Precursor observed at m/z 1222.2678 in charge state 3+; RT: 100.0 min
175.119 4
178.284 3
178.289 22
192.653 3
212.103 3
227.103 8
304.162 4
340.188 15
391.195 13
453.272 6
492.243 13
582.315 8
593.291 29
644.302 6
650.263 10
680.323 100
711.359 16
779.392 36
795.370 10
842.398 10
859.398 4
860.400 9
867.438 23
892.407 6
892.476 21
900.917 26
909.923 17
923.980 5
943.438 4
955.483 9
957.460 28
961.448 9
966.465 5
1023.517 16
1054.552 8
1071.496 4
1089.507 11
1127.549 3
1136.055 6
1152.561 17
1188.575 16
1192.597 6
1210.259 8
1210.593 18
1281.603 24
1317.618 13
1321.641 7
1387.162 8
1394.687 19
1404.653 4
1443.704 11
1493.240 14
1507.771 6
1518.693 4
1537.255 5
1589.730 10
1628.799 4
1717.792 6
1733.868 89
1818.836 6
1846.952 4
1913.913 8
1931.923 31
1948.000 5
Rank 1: TLGC(+57.02)W(+31.99)PLTGAVESNAQTLPEIIEEMLVSTTSER
Confidence in the match: fairly confident, 85%
Chemical formula: C156H254N40O57S2 | Calculated monoisotopic mass: 3663.7648 Da | Error: +4.6 ppm | Intensity explained: 71% | Backbone bonds with an ion: 25 of 32 | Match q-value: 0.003 | Protein match: Sulfate adenylyltransferase subunit 2 (cysD, Q8X7X4) | Location: 248-280 | Protein's organism: Escherichia coli | Residues whose order the peaks leave open: T1-W5, P6-L7, G9-A10, P19-E20
Peaks accounted for: 175.119 = y1, 227.103 = PE internal, 304.162 = y2, 340.188 = LPE internal, 391.195 = y3, 453.272 = LPEI internal, 492.243 = y4, 582.315 = PEIIE internal, 593.291 = y5, 650.263 = b5, 680.323 = y6, 711.359 = PEIIEE internal, 779.392 = y7, 860.400 = b7, 867.438 = y15^2, 892.476 = y8, 923.980 = y16^2, 943.438 = b8-18, 961.448 = b8, 1023.517 = y9, 1071.496 = b10-18, 1089.507 = b10, 1152.561 = y10, 1188.575 = b11, 1281.603 = y11, 1317.618 = b12, 1394.687 = y12, 1404.653 = b13, 1507.771 = y13, 1518.693 = b14, 1589.730 = b15, 1717.792 = b16, 1733.868 = y15, 1818.836 = b17, 1846.952 = y16, 1913.913 = b18-18, 1931.923 = b18, 1948.000 = y17

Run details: The sample under study is from Escherichia coli. Sample conditions: fraction: peptide SEC fraction 5. Proteins were subjected to digestion with trypsin. Instrument: Orbitrap Fusion Lumos (fragmentation by HCD).